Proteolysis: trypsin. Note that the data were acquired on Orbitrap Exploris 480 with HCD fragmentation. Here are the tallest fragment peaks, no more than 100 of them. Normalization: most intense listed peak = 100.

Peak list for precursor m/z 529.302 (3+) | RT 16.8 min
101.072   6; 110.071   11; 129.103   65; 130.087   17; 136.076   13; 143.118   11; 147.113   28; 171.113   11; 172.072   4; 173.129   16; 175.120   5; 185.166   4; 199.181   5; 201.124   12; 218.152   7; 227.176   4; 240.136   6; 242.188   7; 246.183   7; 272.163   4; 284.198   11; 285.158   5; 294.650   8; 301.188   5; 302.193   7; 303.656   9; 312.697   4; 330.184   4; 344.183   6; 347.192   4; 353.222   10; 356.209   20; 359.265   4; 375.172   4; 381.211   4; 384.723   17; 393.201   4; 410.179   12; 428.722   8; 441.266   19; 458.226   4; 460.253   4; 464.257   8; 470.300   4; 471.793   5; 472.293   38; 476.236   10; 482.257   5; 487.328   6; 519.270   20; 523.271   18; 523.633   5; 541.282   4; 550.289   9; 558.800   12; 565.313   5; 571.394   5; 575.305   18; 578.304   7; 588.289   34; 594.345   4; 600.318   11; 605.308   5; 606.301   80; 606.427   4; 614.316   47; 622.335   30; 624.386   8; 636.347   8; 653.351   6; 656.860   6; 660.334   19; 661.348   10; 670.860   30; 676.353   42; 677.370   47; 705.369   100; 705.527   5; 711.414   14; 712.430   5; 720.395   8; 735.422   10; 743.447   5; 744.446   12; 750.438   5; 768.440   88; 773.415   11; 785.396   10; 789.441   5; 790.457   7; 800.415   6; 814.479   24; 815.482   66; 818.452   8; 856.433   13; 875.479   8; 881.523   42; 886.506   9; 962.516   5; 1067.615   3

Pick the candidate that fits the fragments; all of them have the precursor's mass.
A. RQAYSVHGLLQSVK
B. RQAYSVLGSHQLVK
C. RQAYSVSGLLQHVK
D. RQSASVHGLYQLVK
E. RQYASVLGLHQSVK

Final answer: B, RQAYSVLGSHQLVK.

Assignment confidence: 99%
Ions assigned:
mz,ion
101.072,imm(Q)
110.071,imm(H)
129.103,y1-H2O+
130.087,y1-NH3+
136.076,imm(Y)
143.118,int. LG-CO
147.113,y1+
171.113,int. LG
246.183,y2+
294.650,b5-H2O++
303.656,b5++
312.697,y5++
344.183,b6-H2O++
356.209,b3+
359.265,y3+
384.723,y7++
410.179,int. GSHQ
441.266,y8++
470.300,y4-NH3+
487.328,y4+
519.270,b4+
541.282,b10-H2O++
550.289,b10++
578.304,a5+
588.289,b5-H2O+
605.308,b11-H2O++
606.301,b5+
614.316,b11++
624.386,y5+
670.860,b12++
705.369,b6+
711.414,y6+
720.395,b13++
750.438,y7-H2O+
768.440,y7+
790.457,a7+
818.452,b7+
875.479,b8+
881.523,y8+
962.516,b9+
1067.615,y10+